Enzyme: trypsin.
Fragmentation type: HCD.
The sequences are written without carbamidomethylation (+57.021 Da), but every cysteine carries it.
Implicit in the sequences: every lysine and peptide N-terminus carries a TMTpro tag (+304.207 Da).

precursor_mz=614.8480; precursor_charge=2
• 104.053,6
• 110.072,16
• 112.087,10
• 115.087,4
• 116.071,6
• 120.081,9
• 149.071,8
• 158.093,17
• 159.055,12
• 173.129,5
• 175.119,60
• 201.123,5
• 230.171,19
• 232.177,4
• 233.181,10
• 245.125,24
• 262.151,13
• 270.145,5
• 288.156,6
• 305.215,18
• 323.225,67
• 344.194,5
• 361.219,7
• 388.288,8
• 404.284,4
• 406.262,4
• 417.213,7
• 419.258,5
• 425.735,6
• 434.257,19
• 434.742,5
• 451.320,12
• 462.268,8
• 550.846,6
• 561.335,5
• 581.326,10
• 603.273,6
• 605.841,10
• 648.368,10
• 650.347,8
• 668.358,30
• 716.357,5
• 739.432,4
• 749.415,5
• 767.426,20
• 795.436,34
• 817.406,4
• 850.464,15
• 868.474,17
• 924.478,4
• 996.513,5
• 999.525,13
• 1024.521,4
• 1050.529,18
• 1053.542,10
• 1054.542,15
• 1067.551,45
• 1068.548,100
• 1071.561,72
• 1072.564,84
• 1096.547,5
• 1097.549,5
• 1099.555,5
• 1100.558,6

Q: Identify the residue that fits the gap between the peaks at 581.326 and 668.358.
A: Between the peaks lies a gap of 87.032, matching serine (S), for which the residue mass is 87.032.

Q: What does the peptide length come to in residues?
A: Number of residues: 8.

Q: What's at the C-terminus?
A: Arginine, written R.

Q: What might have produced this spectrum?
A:
* EFSVTVSR 0.99

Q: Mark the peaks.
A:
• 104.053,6 unknown
• 110.072,16 unknown
• 112.087,10 immonium R-NH3
• 115.087,4 unknown
• 116.071,6 unknown
• 120.081,9 immonium F
• 149.071,8 unknown
• 158.093,17 y1-NH3
• 159.055,12 unknown
• 173.129,5 unknown
• 175.119,60 y1
• 201.123,5 unknown
• 230.171,19 unknown
• 232.177,4 unknown
• 233.181,10 unknown
• 245.125,24 y2-NH3
• 262.151,13 y2
• 270.145,5 int SVT-H2O
• 288.156,6 int SVT
• 305.215,18 tag ion
• 323.225,67 unknown
• 344.194,5 y3-NH3
• 361.219,7 y3
• 388.288,8 unknown
• 404.284,4 unknown
• 406.262,4 a1
• 417.213,7 unknown
• 419.258,5 unknown
• 425.735,6 unknown
• 434.257,19 b1
• 434.742,5 unknown
• 451.320,12 unknown
• 462.268,8 y4
• 550.846,6 unknown
• 561.335,5 y5
• 581.326,10 b2
• 603.273,6 unknown
• 605.841,10 precursor-H2O 2+
• 648.368,10 y6
• 650.347,8 b3-H2O
• 668.358,30 b3
• 716.357,5 unknown
• 739.432,4 a4
• 749.415,5 b4-H2O
• 767.426,20 b4
• 795.436,34 y7
• 817.406,4 unknown
• 850.464,15 b5-H2O
• 868.474,17 b5
• 924.478,4 unknown
• 996.513,5 unknown
• 999.525,13 unknown
• 1024.521,4 unknown
• 1050.529,18 unknown
• 1053.542,10 unknown
• 1054.542,15 unknown
• 1067.551,45 unknown
• 1068.548,100 unknown
• 1071.561,72 unknown
• 1072.564,84 unknown
• 1096.547,5 unknown
• 1097.549,5 unknown
• 1099.555,5 unknown
• 1100.558,6 unknown